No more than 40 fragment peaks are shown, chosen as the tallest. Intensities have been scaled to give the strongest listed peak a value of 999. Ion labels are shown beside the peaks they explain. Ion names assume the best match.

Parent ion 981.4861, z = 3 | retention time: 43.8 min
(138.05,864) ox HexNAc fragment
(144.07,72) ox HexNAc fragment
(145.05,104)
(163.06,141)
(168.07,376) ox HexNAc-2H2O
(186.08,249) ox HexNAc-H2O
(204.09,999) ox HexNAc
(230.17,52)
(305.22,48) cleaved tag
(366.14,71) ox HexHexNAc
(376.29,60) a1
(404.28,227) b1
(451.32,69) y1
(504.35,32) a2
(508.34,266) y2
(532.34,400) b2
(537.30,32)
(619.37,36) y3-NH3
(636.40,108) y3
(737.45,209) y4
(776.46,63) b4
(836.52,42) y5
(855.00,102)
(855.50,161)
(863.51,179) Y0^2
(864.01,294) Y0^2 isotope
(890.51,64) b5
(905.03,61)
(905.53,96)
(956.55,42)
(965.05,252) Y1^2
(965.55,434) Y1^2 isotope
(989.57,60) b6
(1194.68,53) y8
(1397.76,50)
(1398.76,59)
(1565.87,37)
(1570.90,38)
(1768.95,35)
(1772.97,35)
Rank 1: [+304.2071]-VQPFN[+1216.4229]VTQGK[+304.2071]
Assignment confidence: 0.90
Modified residues: a TMTpro tag on the N-terminus, an N-glycan of composition HexNAc2Hex5 on N5 and a TMTpro tag on K10
Chemical formula: C112[13C]14H206N18[15N]4O56
Calculated monoisotopic mass: 2941.4299 Da
Bond coverage: 8 of 9
From protein: Lysosome-associated membrane glycoprotein 2 (LAMP2, P13473)
Protein positions: 352-361
Taxon: Homo sapiens
Precursor neutral mass: 2941.436 Da
Residues whose order the peaks leave open: P3-F4

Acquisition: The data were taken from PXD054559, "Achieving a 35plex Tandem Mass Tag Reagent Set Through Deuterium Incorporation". Derived from Homo sapiens. Sample details: material: cells. Peptides were generated by digestion with trypsin. Fragmentation technique: HCD.